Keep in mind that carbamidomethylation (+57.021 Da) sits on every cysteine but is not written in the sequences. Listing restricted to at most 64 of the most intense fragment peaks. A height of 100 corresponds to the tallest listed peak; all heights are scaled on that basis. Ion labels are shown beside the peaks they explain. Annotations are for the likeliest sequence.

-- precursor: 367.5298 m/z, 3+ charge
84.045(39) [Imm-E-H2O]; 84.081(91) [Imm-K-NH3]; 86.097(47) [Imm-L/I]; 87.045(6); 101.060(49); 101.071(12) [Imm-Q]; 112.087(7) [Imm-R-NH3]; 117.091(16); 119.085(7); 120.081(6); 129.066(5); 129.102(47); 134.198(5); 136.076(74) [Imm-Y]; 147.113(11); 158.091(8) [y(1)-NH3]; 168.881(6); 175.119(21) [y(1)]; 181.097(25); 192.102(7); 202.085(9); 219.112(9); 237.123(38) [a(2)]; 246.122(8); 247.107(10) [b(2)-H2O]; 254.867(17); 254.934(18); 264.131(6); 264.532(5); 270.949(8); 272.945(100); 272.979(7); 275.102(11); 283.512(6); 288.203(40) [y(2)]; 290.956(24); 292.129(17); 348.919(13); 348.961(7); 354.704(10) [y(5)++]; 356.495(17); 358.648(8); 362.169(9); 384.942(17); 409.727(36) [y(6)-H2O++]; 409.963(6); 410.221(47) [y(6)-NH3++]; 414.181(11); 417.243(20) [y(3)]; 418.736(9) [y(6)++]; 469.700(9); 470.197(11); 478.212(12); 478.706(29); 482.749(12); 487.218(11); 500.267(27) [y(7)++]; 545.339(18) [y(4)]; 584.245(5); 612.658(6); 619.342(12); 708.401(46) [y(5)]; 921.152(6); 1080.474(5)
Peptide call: TYQYKEIR (0.99)
PTMs: none | Calculated monoisotopic mass: 1099.5662 Da | Mass error: +1.2 ppm | Matched intensity: 49% | Bond coverage: 7 of 7 | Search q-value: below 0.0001 | Protein match: Histidine--tRNA ligase (hisS, A0ABM5LZI4) | Position in protein: 33-40 | Protein's organism: Bacillus atrophaeus | Observed mass: 1099.568 Da | Order taken from the database: none

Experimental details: organism=Bacillus atrophaeus ATCC 9372. Recorded for this sample: strain: ATCC 9372; material: spores; extract: SDS-PAGE single band, trypsin digest. Cleavage enzyme: trypsin. The instrument in this experiment was Q Exactive HF.